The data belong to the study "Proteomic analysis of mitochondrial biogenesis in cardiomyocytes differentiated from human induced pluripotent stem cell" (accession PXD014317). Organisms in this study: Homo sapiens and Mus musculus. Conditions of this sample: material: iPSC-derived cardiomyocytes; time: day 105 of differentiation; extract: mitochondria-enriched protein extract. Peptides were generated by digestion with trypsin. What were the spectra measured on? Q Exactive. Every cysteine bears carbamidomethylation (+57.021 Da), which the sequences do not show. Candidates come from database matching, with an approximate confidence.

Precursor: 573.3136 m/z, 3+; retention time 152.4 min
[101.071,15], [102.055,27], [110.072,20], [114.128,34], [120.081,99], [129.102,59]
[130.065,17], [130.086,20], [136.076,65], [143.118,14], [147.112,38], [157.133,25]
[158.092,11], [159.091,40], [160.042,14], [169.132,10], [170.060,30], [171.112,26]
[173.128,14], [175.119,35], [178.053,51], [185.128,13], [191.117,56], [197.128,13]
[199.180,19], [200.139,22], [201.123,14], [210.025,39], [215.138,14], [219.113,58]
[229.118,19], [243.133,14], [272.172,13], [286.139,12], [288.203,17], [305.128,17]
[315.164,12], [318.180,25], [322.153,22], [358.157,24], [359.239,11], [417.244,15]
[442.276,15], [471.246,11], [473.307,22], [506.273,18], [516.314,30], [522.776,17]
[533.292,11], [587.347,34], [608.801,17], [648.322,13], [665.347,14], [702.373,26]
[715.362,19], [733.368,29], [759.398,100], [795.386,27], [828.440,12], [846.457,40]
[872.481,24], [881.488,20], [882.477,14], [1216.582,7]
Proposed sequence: KLSDTSTLIGDAVELR
P(correct): 99%
Chemical formula: C73H128N20O27 | Calculated mass: 1716.9258 Da | Explained intensity: 26% | Cleavages seen: 9 of 15 | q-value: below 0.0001 | Protein: Titin (TTN, Q8WZ42) | Protein's organism: Homo sapiens | Precursor neutral mass: 1716.919 Da | Order not shown by the fragments: K1-T7
Ion assignments: 759.398 [y7] | 846.457 [b8] | 175.119 [y1] | 587.347 [y5] | 516.314 [y4] | 733.368 [b7] | 102.055 [imm E] | 702.373 [y6] | 872.481 [y8] | 715.362 [b7-H2O] | 288.203 [y2] | 417.244 [y3] | 286.139 [int(IGD)] | 828.440 [b8-H2O] | 158.092 [y1-NH3]